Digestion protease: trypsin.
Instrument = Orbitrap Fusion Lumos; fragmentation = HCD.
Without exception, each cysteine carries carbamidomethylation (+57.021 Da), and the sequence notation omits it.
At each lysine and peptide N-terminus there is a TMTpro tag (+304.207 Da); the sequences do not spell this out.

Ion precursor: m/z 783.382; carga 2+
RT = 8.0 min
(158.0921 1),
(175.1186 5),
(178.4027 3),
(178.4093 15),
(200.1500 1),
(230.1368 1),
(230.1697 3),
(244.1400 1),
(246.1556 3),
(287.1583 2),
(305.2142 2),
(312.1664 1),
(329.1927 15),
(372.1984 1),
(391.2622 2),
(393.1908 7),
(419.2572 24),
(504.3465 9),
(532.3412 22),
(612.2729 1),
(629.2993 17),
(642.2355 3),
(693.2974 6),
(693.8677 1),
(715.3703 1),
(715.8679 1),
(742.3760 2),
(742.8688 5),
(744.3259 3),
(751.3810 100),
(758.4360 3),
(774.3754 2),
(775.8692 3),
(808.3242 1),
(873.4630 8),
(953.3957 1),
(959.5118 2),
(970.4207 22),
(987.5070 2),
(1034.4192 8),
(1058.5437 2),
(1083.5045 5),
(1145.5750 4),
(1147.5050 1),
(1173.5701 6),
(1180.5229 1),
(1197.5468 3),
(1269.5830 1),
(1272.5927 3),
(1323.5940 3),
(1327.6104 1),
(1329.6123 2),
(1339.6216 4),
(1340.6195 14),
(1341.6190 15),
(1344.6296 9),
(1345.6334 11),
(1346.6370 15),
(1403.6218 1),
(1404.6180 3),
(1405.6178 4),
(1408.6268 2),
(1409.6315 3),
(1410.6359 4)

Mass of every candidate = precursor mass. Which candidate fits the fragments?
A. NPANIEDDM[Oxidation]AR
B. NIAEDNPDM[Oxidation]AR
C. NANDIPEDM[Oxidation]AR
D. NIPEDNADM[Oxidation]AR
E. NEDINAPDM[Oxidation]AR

Answer: D
Matched b and y ions per candidate: 7 for A, 9 for B, 7 for C, 14 for D and 7 for E.

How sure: near certain
Matched peaks: 158.0921 y1-NH3+ | 175.1186 y1+ | 246.1556 y2+ | 305.2142 intact tag | 329.1927 y3-CH4SO+ | 391.2622 a1+ | 393.1908 y3+ | 419.2572 b1+ | 504.3465 a2+ | 532.3412 b2+ | 629.2993 y6-CH4SO+ | 642.2355 internal PEDNAD | 693.2974 y6+ | 744.3259 y7-CH4SO+ | 751.3810 prec-CH4SO++ | 758.4360 b4+ | 774.3754 prec-H2O++ | 808.3242 y7+ | 873.4630 b5+ | 959.5118 a6+ | 970.4207 y9-CH4SO+ | 987.5070 b6+ | 1034.4192 y9+ | 1058.5437 b7+ | 1083.5045 y10-CH4SO+ | 1145.5750 a8+ | 1147.5050 y10+ | 1173.5701 b8+